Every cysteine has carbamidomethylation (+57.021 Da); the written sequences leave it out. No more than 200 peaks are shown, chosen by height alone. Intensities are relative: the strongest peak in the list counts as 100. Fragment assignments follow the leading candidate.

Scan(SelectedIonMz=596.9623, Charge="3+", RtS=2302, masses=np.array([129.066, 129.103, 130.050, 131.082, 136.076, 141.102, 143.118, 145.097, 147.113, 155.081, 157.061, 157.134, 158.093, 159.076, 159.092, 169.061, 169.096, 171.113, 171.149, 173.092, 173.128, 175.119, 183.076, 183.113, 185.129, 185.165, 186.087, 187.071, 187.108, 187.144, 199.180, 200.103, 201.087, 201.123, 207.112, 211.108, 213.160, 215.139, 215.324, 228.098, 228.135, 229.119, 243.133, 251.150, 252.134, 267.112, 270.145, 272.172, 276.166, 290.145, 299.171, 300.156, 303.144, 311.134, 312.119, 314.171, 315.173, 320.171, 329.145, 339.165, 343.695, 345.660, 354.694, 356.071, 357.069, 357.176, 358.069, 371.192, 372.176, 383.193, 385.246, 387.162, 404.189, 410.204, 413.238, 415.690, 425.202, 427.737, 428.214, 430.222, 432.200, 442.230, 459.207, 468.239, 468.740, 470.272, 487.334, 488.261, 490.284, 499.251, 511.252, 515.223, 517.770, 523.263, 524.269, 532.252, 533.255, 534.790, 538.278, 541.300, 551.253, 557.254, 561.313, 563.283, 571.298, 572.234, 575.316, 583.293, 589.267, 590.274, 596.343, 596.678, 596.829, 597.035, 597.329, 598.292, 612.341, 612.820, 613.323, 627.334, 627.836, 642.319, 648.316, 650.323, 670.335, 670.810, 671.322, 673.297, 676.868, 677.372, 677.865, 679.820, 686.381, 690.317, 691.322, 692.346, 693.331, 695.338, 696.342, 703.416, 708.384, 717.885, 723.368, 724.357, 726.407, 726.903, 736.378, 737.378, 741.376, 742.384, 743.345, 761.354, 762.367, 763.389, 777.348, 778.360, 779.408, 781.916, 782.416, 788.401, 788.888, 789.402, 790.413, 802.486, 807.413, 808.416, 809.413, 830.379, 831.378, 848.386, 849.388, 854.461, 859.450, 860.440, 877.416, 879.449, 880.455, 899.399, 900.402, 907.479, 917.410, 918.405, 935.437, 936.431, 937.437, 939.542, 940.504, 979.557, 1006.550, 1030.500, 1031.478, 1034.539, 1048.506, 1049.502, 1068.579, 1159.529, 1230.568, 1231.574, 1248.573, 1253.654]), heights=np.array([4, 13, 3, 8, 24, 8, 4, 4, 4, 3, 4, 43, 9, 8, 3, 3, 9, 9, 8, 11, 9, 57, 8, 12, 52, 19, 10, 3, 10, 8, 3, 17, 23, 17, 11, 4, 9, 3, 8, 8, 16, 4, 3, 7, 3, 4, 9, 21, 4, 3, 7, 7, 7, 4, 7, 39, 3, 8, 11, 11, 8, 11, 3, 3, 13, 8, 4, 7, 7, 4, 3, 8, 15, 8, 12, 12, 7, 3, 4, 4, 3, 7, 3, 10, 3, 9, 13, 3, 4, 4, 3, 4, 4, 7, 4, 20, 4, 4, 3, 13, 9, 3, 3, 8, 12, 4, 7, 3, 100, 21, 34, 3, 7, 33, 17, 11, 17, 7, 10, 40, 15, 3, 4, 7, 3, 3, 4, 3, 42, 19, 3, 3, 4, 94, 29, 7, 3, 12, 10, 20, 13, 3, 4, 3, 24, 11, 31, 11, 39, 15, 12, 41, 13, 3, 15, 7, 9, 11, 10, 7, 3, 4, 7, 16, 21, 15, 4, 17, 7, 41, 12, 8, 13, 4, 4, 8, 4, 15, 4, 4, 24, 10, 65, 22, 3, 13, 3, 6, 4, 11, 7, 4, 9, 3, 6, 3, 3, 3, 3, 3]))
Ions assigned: y_1 +R = 175.119, y_2 +D = 290.145, y_3 +N = 404.189, y_4 +Q = 532.252, y_5 +G = 589.267, y_6 +T = 690.317, y_6(2+) = 345.660, y_7 +A = 761.354, y_8 +S = 848.386, y_10 +LS = 1048.506, y_12 +AE = 1248.573, b_2 +LA = 185.129, b_3 +E = 314.171, b_4 +V = 413.238, b_5 +Q = 541.300, b_6 +A = 612.341, b_7 +E = 741.376, b_8 +L = 854.461, y_1-NH3 = 158.093, y_3-NH3 = 387.162, y_4-NH3 = 515.223, y_5-NH3 = 572.234, y_6-NH3 = 673.297, y_7-H2O = 743.345, y_7-H2O(2+) = 372.176, y_8-H2O = 830.379, y_8-H2O(2+) = 415.690, y_9-H2O = 917.410, y_9-H2O(2+) = 459.207, y_10-H2O = 1030.500, y_10-NH3 = 1031.478, y_11-H2O = 1159.529, y_12-H2O = 1230.568, y_13-H2O(2+) = 679.820, b_7-H2O = 723.368, b_7-NH3 = 724.357, a_2 = 157.134, a_4 = 385.246, int SA-CO = 131.082, int AT-CO = 145.097, int AT-H2O = 155.081, int SA = 159.076, int AT = 173.092, int LS-CO = 173.128, int AE-H2O = 183.076, int LS-H2O = 183.113, int GQ = 186.087, int QA = 200.103, int AE = 201.087, int LS = 201.123, int EV-H2O = 211.108, int EL-CO = 215.139, int VQ = 228.135, int EV = 229.119, int EL = 243.133, int VQA = 299.171, int AEV = 300.156, int QAE-H2O = 311.134, int QAE = 329.145, int EVQ-H2O = 339.165, int EVQ = 357.176, int AEVQ = 428.214, int QAEL = 442.230, b_3 iso1 = 315.173, y_4 iso1 = 533.255, y_5 iso1 = 590.274, y_6 iso1 = 691.322, b_7 iso1 = 742.384, y_8-H2O iso1 = 831.378, y_8 iso1 = 849.388, y_10 iso1 = 1049.502, y_12-H2O iso1 = 1231.574
Leading candidate: LAEVQAELSSATGQNDR [secure, 99%]
PTMs: none
Chemical formula: C72H121N23O30
Calculated mass: 1787.8650 Da
Precursor mass error: +0.1 ppm
Bond coverage: 15 of 16
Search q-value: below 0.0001
Taxon: Frankia alni
Measured neutral mass: 1787.865 Da
Order taken from the database: L1-A2

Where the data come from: The analysed material came from Frankia alni ACN14a. Sample conditions: strain: ACN14a. The digest was prepared with trypsin. The measurements were made on Q Exactive.